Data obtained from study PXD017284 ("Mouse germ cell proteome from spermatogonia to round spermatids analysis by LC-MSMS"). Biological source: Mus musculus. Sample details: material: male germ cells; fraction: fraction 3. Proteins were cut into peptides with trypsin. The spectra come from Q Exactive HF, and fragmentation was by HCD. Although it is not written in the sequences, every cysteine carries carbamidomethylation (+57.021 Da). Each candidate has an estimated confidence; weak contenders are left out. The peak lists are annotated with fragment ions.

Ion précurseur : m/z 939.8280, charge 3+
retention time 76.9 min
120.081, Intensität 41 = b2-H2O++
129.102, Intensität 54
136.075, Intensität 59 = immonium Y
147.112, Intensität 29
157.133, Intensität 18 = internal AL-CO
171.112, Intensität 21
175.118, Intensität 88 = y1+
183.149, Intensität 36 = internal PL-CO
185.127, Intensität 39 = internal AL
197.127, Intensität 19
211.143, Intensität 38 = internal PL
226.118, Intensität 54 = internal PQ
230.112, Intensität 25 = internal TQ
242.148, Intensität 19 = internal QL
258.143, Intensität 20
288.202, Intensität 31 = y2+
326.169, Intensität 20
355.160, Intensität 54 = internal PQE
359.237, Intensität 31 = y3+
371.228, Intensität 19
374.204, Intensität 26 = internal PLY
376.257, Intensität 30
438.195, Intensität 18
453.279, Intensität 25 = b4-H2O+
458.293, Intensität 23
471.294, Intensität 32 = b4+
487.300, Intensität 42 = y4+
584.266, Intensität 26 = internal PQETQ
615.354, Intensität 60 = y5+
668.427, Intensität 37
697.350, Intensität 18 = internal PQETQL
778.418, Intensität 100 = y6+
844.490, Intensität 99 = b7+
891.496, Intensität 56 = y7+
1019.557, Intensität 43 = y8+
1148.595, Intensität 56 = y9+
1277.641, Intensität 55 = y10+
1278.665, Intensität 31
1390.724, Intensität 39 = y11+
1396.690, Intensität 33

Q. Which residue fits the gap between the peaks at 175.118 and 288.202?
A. The peaks are 113.084 apart, matching leucine or isoleucine (L/I) with residue mass 113.084.

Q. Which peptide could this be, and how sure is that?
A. KQLTPLYPQETQLEEQLYQQALR, 99%

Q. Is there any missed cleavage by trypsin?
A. Missed cleavage count: 1; located after K1.